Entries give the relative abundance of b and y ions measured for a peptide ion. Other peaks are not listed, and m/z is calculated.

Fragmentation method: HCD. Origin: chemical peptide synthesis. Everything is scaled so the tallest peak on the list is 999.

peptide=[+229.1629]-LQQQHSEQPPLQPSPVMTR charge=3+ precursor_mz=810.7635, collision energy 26
(432.748 111) (b5(2+))
(476.264 111) (b6(2+))
(540.785 222) (b7(2+))
(604.815 888) (b8(2+))
(611.834 999) (y11(2+))
(653.341 222) (b9(2+))
(787.413 444) (y7)
(822.439 222) (b12(2+))
(1125.609 222) (y10)
(1208.622 444) (b8)
(1222.661 444) (y11)

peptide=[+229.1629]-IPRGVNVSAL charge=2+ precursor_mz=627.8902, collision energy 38
(132.102 280) (y1)
(203.139 310) (y2)
(290.171 70) (y3)
(343.254 729) (b1)
(376.753 40) (b5(2+))
(389.239 10) (y4)
(433.774 430) (b6(2+))
(483.308 260) (b7(2+))
(526.824 999) (b8(2+))
(562.343 500) (b9(2+))
(596.408 30) (b3)
(653.430 10) (b4)
(752.498 20) (b5)
(815.473 10) (y8)
(866.541 90) (b6)
(912.526 480) (y9)
(965.609 50) (b7)
(1052.641 60) (b8)
(1123.678 20) (b9)

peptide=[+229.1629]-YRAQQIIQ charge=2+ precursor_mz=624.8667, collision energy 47
(147.076 936) (y1)
(260.160 210) (y2)
(374.719 431) (b4(2+))
(393.234 284) (b1)
(438.748 999) (b5(2+))
(495.290 147) (b6(2+))
(549.335 147) (b2)
(620.372 347) (b3)
(748.430 558) (b4)
(876.489 484) (b5)
(989.573 84) (b6)